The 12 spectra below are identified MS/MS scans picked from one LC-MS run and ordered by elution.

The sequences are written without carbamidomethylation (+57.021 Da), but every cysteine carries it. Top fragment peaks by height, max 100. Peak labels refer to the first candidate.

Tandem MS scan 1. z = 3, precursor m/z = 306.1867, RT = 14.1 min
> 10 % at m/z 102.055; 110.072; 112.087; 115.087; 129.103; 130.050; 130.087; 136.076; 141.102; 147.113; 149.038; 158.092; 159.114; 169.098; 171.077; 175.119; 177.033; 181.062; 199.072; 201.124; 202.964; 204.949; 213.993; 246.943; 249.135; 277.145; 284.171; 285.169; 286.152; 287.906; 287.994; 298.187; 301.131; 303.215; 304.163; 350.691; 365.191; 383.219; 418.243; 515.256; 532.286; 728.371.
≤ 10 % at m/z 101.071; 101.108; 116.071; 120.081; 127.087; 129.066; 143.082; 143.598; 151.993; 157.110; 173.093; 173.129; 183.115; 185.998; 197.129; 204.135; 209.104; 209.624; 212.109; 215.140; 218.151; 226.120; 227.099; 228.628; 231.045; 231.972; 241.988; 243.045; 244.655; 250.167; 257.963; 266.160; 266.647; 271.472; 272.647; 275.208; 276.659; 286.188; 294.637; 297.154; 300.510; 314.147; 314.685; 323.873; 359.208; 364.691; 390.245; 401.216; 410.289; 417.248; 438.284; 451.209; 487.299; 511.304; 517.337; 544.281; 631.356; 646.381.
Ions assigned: {"a1": 101.11, "immonium E": 102.06, "b3-18^2": 127.09, "y1-18": 129.10, "y1-17": 130.09, "y1": 147.11, "b2-17": 183.12, "y4-18^2": 250.17, "y2": 275.21, "p-17^3": 300.51, "y5-18^2": 314.69, "y6^2": 359.21, "y4": 517.34, "y5": 646.38}
Best hit: KAAEELKK
Probability: 0.90
Precursor mass error: -0.7 ppm; Share of listed intensity explained: 16%; Species: Bombyx mori

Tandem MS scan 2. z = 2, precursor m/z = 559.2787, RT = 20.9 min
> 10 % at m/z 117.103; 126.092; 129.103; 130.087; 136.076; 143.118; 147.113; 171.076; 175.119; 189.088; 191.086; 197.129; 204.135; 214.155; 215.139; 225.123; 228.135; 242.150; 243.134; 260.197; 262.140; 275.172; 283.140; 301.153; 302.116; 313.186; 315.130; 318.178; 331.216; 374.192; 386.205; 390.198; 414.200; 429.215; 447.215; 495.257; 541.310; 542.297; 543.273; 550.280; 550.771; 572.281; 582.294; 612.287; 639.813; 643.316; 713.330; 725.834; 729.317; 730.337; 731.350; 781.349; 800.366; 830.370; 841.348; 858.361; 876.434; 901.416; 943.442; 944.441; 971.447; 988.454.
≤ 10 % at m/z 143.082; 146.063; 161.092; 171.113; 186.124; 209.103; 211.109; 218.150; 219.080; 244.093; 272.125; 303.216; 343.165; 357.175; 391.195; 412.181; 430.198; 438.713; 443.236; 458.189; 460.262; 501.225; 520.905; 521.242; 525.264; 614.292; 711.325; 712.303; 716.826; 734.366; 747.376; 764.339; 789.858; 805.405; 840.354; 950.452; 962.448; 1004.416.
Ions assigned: {"y1-18": 129.10, "y1-17": 130.09, "y1": 147.11, "y2": 260.20, "p-17^2": 550.77, "b5": 614.29, "b6": 729.32, "a7": 830.37, "b7-18": 840.35, "b7": 858.36, "b8": 971.45}
Best hit: QRAEEDEIK
Probability: 0.95
Precursor mass error: +1.5 ppm; Share of listed intensity explained: 27%

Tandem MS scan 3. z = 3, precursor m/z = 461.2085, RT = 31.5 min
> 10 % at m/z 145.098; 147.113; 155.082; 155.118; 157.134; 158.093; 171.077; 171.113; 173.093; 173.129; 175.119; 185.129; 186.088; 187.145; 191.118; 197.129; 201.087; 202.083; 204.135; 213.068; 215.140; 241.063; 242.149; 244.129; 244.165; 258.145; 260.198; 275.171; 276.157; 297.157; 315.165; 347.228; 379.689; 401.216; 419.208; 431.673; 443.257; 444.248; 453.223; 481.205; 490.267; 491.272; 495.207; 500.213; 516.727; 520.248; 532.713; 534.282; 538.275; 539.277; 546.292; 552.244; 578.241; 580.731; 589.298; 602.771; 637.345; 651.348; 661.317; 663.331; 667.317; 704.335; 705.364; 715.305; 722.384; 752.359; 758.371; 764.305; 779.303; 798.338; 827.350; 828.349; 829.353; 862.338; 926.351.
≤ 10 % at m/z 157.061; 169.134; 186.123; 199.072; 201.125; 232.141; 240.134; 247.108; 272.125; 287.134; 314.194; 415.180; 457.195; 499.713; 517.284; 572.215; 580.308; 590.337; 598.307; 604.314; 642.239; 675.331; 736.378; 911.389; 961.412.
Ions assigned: {"y1": 147.11, "a2": 187.15, "b2-18": 197.13, "b2": 215.14, "y4": 495.21, "y5-64": 578.24, "y5": 642.24, "y6-64": 715.31, "y6": 779.30, "y7-64": 862.34, "y8-64": 961.41}
Best hit: ITAAVM[Oxidation]HM[Oxidation]GCMK
Probability: 0.90
Precursor mass error: +1.0 ppm; Share of listed intensity explained: 14%

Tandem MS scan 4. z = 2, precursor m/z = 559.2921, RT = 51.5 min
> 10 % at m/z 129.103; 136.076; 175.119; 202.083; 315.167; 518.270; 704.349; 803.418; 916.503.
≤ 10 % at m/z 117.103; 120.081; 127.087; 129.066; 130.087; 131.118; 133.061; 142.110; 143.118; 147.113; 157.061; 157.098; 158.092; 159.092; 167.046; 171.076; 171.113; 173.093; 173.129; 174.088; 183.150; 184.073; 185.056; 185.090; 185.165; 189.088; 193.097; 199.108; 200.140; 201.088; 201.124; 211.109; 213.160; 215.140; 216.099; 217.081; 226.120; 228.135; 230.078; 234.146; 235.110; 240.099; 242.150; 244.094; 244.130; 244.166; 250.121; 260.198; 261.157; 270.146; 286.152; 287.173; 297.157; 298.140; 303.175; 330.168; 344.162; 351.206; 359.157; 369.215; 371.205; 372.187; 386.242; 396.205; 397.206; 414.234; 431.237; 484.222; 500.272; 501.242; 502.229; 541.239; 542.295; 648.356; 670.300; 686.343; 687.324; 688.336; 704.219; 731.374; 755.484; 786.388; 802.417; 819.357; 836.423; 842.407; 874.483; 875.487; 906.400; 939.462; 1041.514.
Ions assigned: {"y1-17": 158.09, "immonium W": 159.09, "a2": 174.09, "y1": 175.12, "b2-18": 184.07, "b2-17": 185.06, "internal LV-28": 185.17, "internal NL-28": 200.14, "b2": 202.08, "internal LV": 213.16, "internal SQ": 216.10, "internal NL": 228.14, "y2-17": 286.15, "a3": 287.17, "b3-18": 297.16, "b3-17": 298.14, "y2": 303.18, "b3": 315.17, "y5-17^2": 344.16, "a4": 386.24, "b4-17": 397.21, "b4": 414.23, "y3": 431.24, "y4-17": 501.24, "y4": 518.27, "y5-18": 686.34, "y5-17": 687.32, "y5": 704.35, "y6-17": 786.39, "y6": 803.42, "y7": 916.50}
Best hit: SNLVWSQQR
Probability: 0.99
Precursor mass error: +1.8 ppm; Share of listed intensity explained: 69%

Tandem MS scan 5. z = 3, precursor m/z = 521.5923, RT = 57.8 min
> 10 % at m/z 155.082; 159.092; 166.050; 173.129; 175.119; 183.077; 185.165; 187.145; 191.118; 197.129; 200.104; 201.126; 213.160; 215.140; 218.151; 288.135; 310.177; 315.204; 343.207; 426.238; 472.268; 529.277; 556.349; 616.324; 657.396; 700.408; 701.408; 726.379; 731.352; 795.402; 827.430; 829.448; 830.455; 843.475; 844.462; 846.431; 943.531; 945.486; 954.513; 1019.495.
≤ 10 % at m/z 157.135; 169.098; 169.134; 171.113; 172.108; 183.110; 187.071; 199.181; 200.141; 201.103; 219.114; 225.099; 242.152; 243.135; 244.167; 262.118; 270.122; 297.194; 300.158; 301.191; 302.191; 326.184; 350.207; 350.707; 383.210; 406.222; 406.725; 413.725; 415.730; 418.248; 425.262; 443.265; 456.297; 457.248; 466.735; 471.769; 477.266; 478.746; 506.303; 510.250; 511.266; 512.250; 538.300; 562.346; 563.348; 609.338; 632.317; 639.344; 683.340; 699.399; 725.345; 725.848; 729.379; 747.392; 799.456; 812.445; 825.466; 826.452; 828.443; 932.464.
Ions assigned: {"b2": 171.11, "y1": 175.12, "b3": 300.16, "y8^2": 466.74, "y9^2": 510.25, "y4": 538.30, "y5": 609.34, "y11^2": 632.32, "y13^2": 725.35, "y13^2 13C": 725.85, "y7": 795.40, "y8": 932.46, "y9": 1019.50}
Best hit: LGELMSHGEAVTYR
Probability: 0.90
Precursor mass error: -0.5 ppm; Share of listed intensity explained: 8%; Species: Bombyx mori
Likely also present: AQWTLQPAK/2 at m/z 521.79, with b2 200.10, y2 218.15, y3 315.20, y4 443.27, y5 556.35, y6 657.40, y7 843.48

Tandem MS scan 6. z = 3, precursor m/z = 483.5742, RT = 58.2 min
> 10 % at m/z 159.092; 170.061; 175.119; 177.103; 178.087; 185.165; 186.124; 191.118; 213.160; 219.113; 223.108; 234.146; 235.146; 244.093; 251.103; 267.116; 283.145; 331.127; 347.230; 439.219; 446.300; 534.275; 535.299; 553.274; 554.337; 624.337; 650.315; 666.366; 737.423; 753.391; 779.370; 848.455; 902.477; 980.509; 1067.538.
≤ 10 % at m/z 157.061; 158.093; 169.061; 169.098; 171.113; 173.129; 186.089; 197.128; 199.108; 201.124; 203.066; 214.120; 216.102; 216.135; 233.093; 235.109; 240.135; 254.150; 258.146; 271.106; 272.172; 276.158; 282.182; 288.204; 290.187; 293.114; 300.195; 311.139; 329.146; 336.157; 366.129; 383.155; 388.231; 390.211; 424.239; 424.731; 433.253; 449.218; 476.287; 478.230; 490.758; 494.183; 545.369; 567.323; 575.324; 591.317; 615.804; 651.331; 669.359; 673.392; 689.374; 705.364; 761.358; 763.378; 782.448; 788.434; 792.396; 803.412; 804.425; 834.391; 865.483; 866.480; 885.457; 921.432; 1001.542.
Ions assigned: {"a2": 191.12, "b2": 219.11, "y2-18": 258.15, "y2": 276.16, "internal SDQ": 331.13, "internal YSD": 366.13, "y7-18^2": 424.24, "y7-17^2": 424.73, "y3": 439.22, "internal GKYE": 478.23, "y8^2": 490.76, "y9^2": 534.28, "y4": 567.32, "y10^2": 615.80, "y5": 624.34, "y6": 737.42, "y7-17": 848.46, "y7": 865.48, "y8": 980.51, "y9": 1067.54}
Best hit: AFYSDQLGKYEK
Probability: 0.99
Precursor mass error: +1.7 ppm; Share of listed intensity explained: 30%; Species: Bombyx mori

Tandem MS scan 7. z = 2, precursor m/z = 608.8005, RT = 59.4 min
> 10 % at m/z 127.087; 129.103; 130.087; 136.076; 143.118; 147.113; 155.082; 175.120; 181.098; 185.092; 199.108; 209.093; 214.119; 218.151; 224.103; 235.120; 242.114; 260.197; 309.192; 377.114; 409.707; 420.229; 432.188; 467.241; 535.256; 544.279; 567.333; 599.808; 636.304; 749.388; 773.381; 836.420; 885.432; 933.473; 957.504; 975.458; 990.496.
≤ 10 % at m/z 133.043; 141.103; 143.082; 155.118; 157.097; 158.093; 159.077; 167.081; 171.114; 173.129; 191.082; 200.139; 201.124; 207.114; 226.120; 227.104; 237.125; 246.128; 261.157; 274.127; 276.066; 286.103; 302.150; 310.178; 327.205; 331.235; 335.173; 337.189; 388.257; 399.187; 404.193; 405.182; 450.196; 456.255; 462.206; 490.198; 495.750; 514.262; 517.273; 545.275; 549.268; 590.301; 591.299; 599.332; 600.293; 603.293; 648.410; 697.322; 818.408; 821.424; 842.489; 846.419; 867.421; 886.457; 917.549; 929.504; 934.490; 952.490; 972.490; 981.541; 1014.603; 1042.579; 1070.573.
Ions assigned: {"internal PG-28": 127.09, "y1-18": 129.10, "y1-17": 130.09, "immonium C(cam)": 133.04, "y1": 147.11, "internal PG": 155.08, "internal PS-28": 157.10, "internal PS-18": 167.08, "internal SI-28": 173.13, "internal PS": 185.09, "a2": 199.11, "internal SI": 201.12, "b2-18": 209.09, "internal GPS-18": 224.10, "b2": 227.10, "internal GPS": 242.11, "y2": 260.20, "internal DC": 276.07, "internal TDC": 377.11, "y7-18^2": 409.71, "y3": 420.23, "b5-18": 450.20, "y8^2": 467.24, "internal ITDC": 490.20, "y9^2": 495.75, "y4": 535.26, "y10^2": 544.28, "y5": 636.30, "y6": 749.39, "y7-18": 818.41, "y7": 836.42, "y8": 933.47, "y9-18": 972.49, "y9": 990.50}
Best hit: EPGPSITDCIK
Probability: 0.99
Precursor mass error: +4.9 ppm; Share of listed intensity explained: 59%; Species: Bombyx mori

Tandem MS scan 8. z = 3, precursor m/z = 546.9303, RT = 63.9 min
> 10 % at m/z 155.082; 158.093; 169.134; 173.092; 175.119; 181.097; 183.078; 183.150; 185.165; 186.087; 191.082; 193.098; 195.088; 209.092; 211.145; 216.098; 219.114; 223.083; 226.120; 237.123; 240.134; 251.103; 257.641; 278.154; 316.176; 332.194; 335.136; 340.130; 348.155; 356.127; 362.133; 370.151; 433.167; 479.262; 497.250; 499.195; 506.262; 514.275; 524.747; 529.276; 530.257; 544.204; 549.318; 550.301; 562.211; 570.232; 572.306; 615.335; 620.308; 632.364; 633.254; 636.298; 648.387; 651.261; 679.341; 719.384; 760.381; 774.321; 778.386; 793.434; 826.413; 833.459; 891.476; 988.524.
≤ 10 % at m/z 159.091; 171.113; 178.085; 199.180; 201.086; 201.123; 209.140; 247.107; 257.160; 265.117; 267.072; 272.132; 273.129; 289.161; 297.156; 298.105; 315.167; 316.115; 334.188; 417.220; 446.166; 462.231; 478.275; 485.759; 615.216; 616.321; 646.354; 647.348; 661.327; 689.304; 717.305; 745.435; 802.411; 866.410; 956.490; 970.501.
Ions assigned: {"y1-17": 158.09, "a2": 173.09, "y1": 175.12, "b2-18": 183.08, "b2": 201.09, "y4^2": 257.64, "y2-17": 272.13, "y2": 289.16, "b3-18": 298.11, "b3": 316.12, "y3": 417.22, "y8-18^2": 485.76, "y4-17": 497.25, "y4": 514.28, "b5-18": 562.21, "internal PIYTP": 572.31, "b6-18": 633.25, "b6": 651.26, "y6-18": 760.38, "y6": 778.39, "y7": 891.48, "y8-18": 970.50, "y8": 988.52}
Best hit: EADYTAPIYTPQNR
Probability: 0.99
Precursor mass error: +0.3 ppm; Share of listed intensity explained: 27%

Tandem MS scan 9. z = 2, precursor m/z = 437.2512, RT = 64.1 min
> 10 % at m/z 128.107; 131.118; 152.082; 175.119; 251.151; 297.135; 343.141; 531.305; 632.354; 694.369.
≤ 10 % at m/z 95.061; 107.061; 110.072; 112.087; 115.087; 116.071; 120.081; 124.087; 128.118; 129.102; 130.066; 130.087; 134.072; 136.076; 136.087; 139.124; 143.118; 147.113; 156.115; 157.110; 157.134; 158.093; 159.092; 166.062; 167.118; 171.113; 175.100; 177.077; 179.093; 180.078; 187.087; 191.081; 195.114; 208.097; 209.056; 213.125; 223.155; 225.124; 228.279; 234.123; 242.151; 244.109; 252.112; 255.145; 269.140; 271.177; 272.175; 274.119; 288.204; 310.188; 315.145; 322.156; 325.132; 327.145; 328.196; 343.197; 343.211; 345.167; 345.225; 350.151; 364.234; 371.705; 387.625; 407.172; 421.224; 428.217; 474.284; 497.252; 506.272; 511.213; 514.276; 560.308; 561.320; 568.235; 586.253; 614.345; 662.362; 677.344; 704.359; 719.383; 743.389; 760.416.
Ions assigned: {"immonium R-17": 112.09, "y1-18": 157.11, "y1-17": 158.09, "immonium W": 159.09, "y1": 175.12, "b2-17": 225.12, "b2": 242.15, "y2-17": 271.18, "y2": 288.20, "y6-18^2": 371.71, "y3": 474.28, "y4": 561.32, "y5-18": 614.35, "y5": 632.35, "y6-17": 743.39, "y6": 760.42}
Best hit: LQASWLR
Probability: 0.99
Precursor mass error: +1.2 ppm; Share of listed intensity explained: 18%

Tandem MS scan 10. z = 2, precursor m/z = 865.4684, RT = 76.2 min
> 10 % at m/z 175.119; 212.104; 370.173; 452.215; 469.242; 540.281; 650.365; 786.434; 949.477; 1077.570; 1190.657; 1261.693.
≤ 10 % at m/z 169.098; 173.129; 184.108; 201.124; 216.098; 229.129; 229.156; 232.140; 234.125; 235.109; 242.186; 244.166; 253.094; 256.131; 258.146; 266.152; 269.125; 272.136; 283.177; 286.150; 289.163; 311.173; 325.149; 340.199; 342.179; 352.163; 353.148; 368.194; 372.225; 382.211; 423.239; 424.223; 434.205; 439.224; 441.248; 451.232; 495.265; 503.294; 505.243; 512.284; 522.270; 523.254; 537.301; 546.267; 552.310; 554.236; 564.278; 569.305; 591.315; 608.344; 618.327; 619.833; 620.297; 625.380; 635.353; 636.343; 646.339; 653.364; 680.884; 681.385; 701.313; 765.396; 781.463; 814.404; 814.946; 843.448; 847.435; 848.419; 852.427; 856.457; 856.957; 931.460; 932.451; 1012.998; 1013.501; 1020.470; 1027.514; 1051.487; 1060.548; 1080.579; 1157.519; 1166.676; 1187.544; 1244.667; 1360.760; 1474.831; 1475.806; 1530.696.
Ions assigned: {"y1": 175.12, "internal PN-28": 184.11, "internal PN": 212.10, "internal LK": 242.19, "b3": 256.13, "internal GPN": 269.13, "y2-17": 272.14, "y2": 289.16, "internal PNV": 311.17, "a4": 342.18, "b4-18": 352.16, "b4-17": 353.15, "internal GPNV": 368.19, "b4": 370.17, "internal PNVA": 382.21, "a5": 441.25, "b5-18": 451.23, "b5-17": 452.22, "b5": 469.24, "y4": 503.29, "a6": 512.28, "b6-18": 522.27, "b6-17": 523.25, "b6": 540.28, "b7-18": 635.35, "b7-17": 636.34, "y5": 650.37, "b7": 653.36, "y12^2": 680.88, "y12^2 13C": 681.39, "y6": 765.40, "b8": 781.46, "y14^2": 786.43, "y15^2": 814.95, "y7": 852.43, "p-18^2": 856.46, "p-17^2": 856.96, "y8-18": 931.46, "y8-17": 932.45, "y8": 949.48, "y9-17": 1060.55, "y9": 1077.57, "b11": 1080.58, "y10": 1190.66, "y11-17": 1244.67, "y11": 1261.69, "y12": 1360.76}
Best hit: TGPNVALKPSDFTINR
Probability: 0.99
Precursor mass error: +3.7 ppm; Share of listed intensity explained: 74%; Species: Bombyx mori
Likely also present: TVTNQCGGVLFDYEK/2 at m/z 865.91, with b2 201.12, y5 701.31, y6 814.40, y9 1027.51, y10 1187.54, y13 1530.70

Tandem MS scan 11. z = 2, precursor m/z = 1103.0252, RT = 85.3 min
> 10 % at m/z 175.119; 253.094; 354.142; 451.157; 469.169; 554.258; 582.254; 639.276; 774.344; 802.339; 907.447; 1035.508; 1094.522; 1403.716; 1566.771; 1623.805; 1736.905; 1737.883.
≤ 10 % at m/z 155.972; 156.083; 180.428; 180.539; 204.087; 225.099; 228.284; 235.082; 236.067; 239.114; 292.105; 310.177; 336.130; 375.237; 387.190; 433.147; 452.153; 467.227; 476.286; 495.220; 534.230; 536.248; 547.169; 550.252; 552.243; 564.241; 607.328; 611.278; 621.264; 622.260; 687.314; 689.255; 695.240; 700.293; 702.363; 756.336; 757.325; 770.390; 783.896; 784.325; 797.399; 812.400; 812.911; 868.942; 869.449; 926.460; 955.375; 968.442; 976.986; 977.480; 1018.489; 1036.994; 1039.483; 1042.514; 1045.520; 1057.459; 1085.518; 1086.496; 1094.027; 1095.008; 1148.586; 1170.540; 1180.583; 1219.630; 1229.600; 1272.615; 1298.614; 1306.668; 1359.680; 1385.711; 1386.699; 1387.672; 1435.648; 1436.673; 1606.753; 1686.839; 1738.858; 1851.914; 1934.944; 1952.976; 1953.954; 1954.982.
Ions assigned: {"y1": 175.12, "a2": 225.10, "b2-18": 235.08, "internal HT": 239.11, "b2": 253.09, "b3-18": 336.13, "b3": 354.14, "y3": 375.24, "internal TDIG": 387.19, "b4-18": 451.16, "internal HTDI": 467.23, "b4": 469.17, "y4": 476.29, "a5": 554.26, "b5-18": 564.24, "b5": 582.25, "y5": 607.33, "a6": 611.28, "b6-18": 621.26, "b6": 639.28, "y12^2": 702.36, "y6": 770.39, "a7": 774.34, "y13^2": 783.90, "b7-18": 784.33, "b7": 802.34, "y14^2": 812.40, "y15^2": 868.94, "y15^2 13C": 869.45, "y7": 907.45, "y16^2": 926.46, "y17^2": 976.99, "y17^2 13C": 977.48, "y8-17": 1018.49, "y8": 1035.51, "y18-17^2": 1036.99, "y18^2": 1045.52, "b10": 1057.46, "p-18^2": 1094.03, "p-17^2": 1094.52, "y9": 1148.59, "b11": 1170.54, "y10": 1219.63, "b12": 1298.61, "y11": 1306.67, "y12-18": 1385.71, "y12-17": 1386.70, "y12": 1403.72, "b13": 1435.65, "y13": 1566.77, "y14-17": 1606.75, "y14": 1623.81, "y15": 1736.91, "y16": 1851.91, "y17-18": 1934.94, "y17": 1952.98}
Best hit: DHTDIGYPSALQHYMTTVR
Probability: 0.99
Precursor mass error: +1.7 ppm; Share of listed intensity explained: 83%; Species: Bombyx mori

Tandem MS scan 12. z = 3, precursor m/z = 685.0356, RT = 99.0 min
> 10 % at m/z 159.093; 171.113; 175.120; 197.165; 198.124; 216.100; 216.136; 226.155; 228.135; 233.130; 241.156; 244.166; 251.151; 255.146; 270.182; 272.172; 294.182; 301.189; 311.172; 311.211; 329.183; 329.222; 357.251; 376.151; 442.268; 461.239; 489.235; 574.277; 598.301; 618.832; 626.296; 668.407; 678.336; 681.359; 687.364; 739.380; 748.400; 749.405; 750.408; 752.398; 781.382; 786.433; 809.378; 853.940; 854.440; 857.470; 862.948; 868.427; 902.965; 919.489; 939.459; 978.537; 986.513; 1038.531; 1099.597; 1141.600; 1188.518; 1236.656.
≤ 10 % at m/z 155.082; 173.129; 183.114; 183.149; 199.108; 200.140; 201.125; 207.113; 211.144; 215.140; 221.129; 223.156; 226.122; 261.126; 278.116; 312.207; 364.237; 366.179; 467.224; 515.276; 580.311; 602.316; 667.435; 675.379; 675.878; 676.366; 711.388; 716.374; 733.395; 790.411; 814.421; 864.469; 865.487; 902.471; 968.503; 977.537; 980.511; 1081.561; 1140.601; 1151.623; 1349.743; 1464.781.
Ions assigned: {"internal AV": 171.11, "y1": 175.12, "internal LP-28": 183.15, "b2-18": 198.12, "b2-17": 199.11, "internal LP": 211.14, "b2": 216.14, "internal LH-28": 223.16, "internal PY-28": 233.13, "internal LH": 251.15, "y2-17": 255.15, "internal PY": 261.13, "internal VLG": 270.18, "y2": 272.17, "b3-18": 311.21, "b3": 329.22, "internal LHL": 364.24, "internal DLH": 366.18, "internal PYD": 376.15, "internal LPYD": 489.24, "y5": 574.28, "y11^2": 618.83, "internal PYDLH": 626.30, "y12^2": 675.38, "y12^2 13C": 675.88, "y6": 687.36, "internal PYDLHL": 739.38, "y7": 786.43, "y14^2": 814.42, "y15-18^2": 853.94, "y15-17^2": 854.44, "y8": 857.47, "y15^2": 862.95, "y16^2": 919.49, "y9-18": 968.50, "y9": 986.51, "y10": 1099.60, "y11": 1236.66, "y12": 1349.74, "y13": 1464.78}
Best hit: SKLPYDLHLEAVLGNMPR
Probability: 0.99
Precursor mass error: +1.1 ppm; Share of listed intensity explained: 57%; Species: Bombyx mori

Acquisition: Material from Bombyx mori was analysed. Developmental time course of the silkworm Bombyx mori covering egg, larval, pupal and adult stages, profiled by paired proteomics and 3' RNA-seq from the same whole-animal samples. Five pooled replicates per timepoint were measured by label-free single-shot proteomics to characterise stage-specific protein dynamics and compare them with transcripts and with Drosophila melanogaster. Sample conditions: material: whole animal; time: pupa, day 3 post-pupation; stage: pupa. The peptides result from digestion with trypsin. Instrument and fragmentation method: Orbitrap Exploris 480, HCD.